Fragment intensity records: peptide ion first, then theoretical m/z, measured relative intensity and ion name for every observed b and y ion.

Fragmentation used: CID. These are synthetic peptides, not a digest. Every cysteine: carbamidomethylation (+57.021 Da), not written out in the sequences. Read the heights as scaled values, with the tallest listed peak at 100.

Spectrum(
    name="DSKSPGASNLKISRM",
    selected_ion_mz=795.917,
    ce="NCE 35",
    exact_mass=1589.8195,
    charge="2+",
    mz_array=[1260.673, 1198.643, 1173.641, 1085.559, 1076.588, 1019.567, 957.464, 948.530, 861.497, 844.380, 747.455, 738.404, 730.337, 721.392, 694.888, 643.305, 634.370, 630.840, 587.324, 538.798, 510.287, 506.276, 418.193, 393.191, 331.161],
    intensity_array=[26, 3, 100, 5, 7, 5, 2, 12, 5, 1, 5, 82, 10, 11, 14, 1, 8, 35, 20, 2, 2, 9, 15, 7, 4],
    assignment=["y12", "b12", "y11", "b11", "y10", "y9", "b10", "y8", "y7", "b9", "y6", "y14^2", "b8", "b14^2", "y13^2", "b7", "y5", "y12^2", "y11^2", "y10^2", "y9^2", "y4", "b4", "y3", "b3"]
)

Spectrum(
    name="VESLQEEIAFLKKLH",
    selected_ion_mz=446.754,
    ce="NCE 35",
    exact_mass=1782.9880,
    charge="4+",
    mz_array=[815.378, 686.336, 678.388, 614.358, 562.314, 557.293, 549.837, 519.300, 485.316, 452.594, 429.234, 409.908, 393.255, 366.894, 323.880, 316.150, 229.118],
    intensity_array=[4, 6, 1, 100, 1, 16, 61, 18, 63, 1, 72, 13, 6, 4, 4, 7, 7],
    assignment=["b7", "b6", "y11^2", "y10^2", "y14^3", "b5", "y9^2", "y13^3", "y8^2", "y11^3", "b4", "y10^3", "y6^2", "y9^3", "y8^3", "b3", "b2"]
)

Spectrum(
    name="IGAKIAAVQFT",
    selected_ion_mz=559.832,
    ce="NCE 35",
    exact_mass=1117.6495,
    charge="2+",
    mz_array=[1005.573, 999.599, 948.551, 877.514, 852.530, 749.419, 724.472, 636.335, 625.403, 554.366, 503.290, 500.303, 494.261, 483.329, 474.779, 439.261, 426.769, 395.193, 370.245, 362.739, 313.205, 267.134, 242.150, 171.113],
    intensity_array=[2, 5, 1, 2, 94, 4, 76, 5, 21, 6, 8, 100, 13, 12, 3, 1, 48, 30, 8, 3, 4, 30, 2, 1],
    assignment=["y10", "b10", "y9", "y8", "b9", "y7", "b8", "y6", "b7", "b6", "y10^2", "b10^2", "y4", "b5", "y9^2", "y8^2", "b9^2", "y3", "b4", "b8^2", "b7^2", "y2", "b3", "b2"]
)

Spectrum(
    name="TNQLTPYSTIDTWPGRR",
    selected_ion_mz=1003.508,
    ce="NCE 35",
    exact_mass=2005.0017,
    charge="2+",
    mz_array=[1831.897, 1448.728, 1335.643, 1234.595, 1188.612, 1119.568, 1101.580, 905.436, 895.963, 887.448, 831.934, 818.404, 775.392, 772.421, 724.868, 676.341, 671.374, 655.341, 594.810, 558.288, 551.294, 500.770, 485.294, 457.241, 344.156],
    intensity_array=[4, 5, 2, 18, 2, 3, 3, 2, 2, 11, 5, 2, 6, 100, 13, 1, 4, 6, 2, 3, 2, 1, 5, 3, 2],
    assignment=["b16", "y12", "b12", "b11", "y10", "b10", "y9", "b8", "y15^2", "y7", "y14^2", "b7", "y13^2", "y6", "y12^2", "y11^2", "y5", "b6", "y10^2", "b5", "y9^2", "y8^2", "y4", "b4", "b3"]
)

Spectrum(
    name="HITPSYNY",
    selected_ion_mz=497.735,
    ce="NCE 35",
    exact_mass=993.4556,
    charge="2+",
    mz_array=[813.389, 699.346, 643.272, 536.283, 459.187, 407.198, 352.198, 350.177, 296.124, 268.645, 251.150, 182.081],
    intensity_array=[100, 48, 14, 38, 5, 29, 20, 10, 26, 1, 3, 41],
    assignment=["b7", "b6", "y5", "b5", "y3", "b7^2", "b3", "b6^2", "y2", "b5^2", "b2", "y1"]
)

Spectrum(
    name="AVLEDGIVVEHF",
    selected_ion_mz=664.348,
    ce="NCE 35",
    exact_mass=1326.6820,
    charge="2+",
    mz_array=[1157.584, 1044.500, 1025.551, 915.457, 896.509, 800.430, 797.440, 743.409, 698.372, 630.325, 628.830, 585.288, 581.809, 579.295, 531.256, 528.266, 458.232, 432.188, 413.239, 372.208, 303.145, 284.197],
    intensity_array=[30, 33, 60, 50, 17, 33, 43, 10, 40, 57, 13, 50, 40, 100, 80, 20, 10, 13, 13, 3, 10, 13],
    assignment=["y10", "y9", "b10", "y8", "b9", "y7", "b8", "y6", "b7", "y5", "y11^2", "b6", "b11^2", "y10^2", "y4", "b5", "y8^2", "y3", "b4", "y6^2", "y2", "b3"]
)

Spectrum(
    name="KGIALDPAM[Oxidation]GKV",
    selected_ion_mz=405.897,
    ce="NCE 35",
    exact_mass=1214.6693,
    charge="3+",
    mz_array=[733.355, 695.409, 618.328, 598.356, 549.802, 544.294, 521.275, 515.784, 485.755, 483.329, 459.242, 457.244, 450.238, 423.723, 383.727, 370.245, 367.181, 348.208, 309.668, 303.203, 299.682, 261.141, 242.168, 225.623, 186.124, 185.626, 118.086],
    intensity_array=[3, 11, 20, 41, 20, 7, 7, 4, 4, 15, 2, 8, 30, 4, 29, 24, 23, 26, 100, 8, 20, 4, 3, 3, 3, 2, 3],
    assignment=["y7", "b7", "y6", "b6", "b11^2", "y11^2", "y5", "y10^2", "b10^2", "b5", "y9^2", "b9^2", "y4", "y8^2", "b8^2", "b4", "y7^2", "b7^2", "y6^2", "y3", "b6^2", "y5^2", "b5^2", "y4^2", "b2", "b4^2", "y1"]
)

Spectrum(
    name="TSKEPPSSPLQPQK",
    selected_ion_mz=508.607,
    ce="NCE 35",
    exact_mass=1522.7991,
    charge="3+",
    mz_array=[884.484, 814.394, 797.452, 727.362, 711.883, 710.420, 689.354, 668.367, 613.367, 576.798, 539.798, 500.283, 491.272, 456.227, 446.225, 407.701, 399.229, 372.224, 364.185, 355.713, 320.669],
    intensity_array=[2, 29, 7, 12, 22, 56, 10, 12, 7, 29, 7, 15, 7, 2, 10, 29, 44, 27, 5, 100, 5],
    assignment=["y8", "b8", "y7", "b7", "y13^2", "y6", "b13^2", "y12^2", "y5", "b11^2", "y10^2", "y4", "y9^2", "b9^2", "b4", "b8^2", "y7^2", "y3", "b7^2", "y6^2", "b6^2"]
)

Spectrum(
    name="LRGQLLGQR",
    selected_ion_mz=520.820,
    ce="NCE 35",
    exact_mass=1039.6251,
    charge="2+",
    mz_array=[866.521, 771.447, 738.462, 714.426, 681.441, 586.367, 568.357, 473.283, 464.278, 455.272, 433.764, 369.735, 360.199, 341.224, 327.214, 303.178, 270.192, 237.145, 228.140, 175.119],
    intensity_array=[41, 100, 15, 9, 46, 14, 16, 23, 11, 20, 3, 1, 24, 2, 6, 2, 17, 1, 2, 15],
    assignment=["b8", "y7", "b7", "y6", "b6", "y5", "b5", "y4", "y8^2", "b4", "b8^2", "b7^2", "y3", "b6^2", "b3", "y2", "b2", "y4^2", "b4^2", "y1"]
)

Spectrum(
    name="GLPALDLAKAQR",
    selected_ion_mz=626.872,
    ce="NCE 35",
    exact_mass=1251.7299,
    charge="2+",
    mz_array=[1082.632, 985.579, 914.542, 801.458, 751.435, 686.431, 680.398, 598.362, 573.347, 567.314, 541.819, 502.310, 493.293, 457.775, 452.287, 374.215, 339.203],
    intensity_array=[3, 2, 4, 8, 3, 7, 1, 2, 5, 1, 100, 4, 2, 3, 2, 4, 2],
    assignment=["y10", "y9", "y8", "y7", "b8", "y6", "b7", "y11^2", "y5", "b6", "y10^2", "y4", "y9^2", "y8^2", "b5", "y3", "b4"]
)

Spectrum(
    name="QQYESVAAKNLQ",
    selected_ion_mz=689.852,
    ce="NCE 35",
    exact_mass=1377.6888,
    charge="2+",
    mz_array=[1232.627, 1122.579, 1119.543, 1005.500, 959.516, 877.405, 830.473, 806.368, 743.441, 735.331, 644.373, 636.262, 625.822, 616.817, 573.336, 561.793, 560.275, 549.230, 503.254, 502.298, 480.261, 420.188, 415.740, 374.203, 260.160, 257.124],
    intensity_array=[15, 9, 3, 3, 8, 4, 15, 5, 8, 4, 47, 6, 13, 100, 32, 5, 6, 2, 6, 21, 3, 1, 2, 3, 3, 2],
    assignment=["b11", "y10", "b10", "b9", "y9", "b8", "y8", "b7", "y7", "b6", "y6", "b5", "y11^2", "b11^2", "y5", "y10^2", "b10^2", "b4", "b9^2", "y4", "y9^2", "b3", "y8^2", "y3", "y2", "b2"]
)

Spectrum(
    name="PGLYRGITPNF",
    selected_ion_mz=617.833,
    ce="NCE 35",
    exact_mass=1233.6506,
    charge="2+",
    mz_array=[1069.579, 967.500, 955.536, 858.483, 804.436, 757.436, 591.314, 587.330, 569.306, 535.293, 484.253, 478.230, 377.182, 280.129, 268.166],
    intensity_array=[3, 28, 2, 15, 1, 14, 2, 3, 1, 100, 9, 15, 11, 1, 5],
    assignment=["b10", "y8", "b9", "b8", "y7", "b7", "y5", "b5", "y10^2", "b10^2", "y8^2", "y4", "y3", "y2", "b3"]
)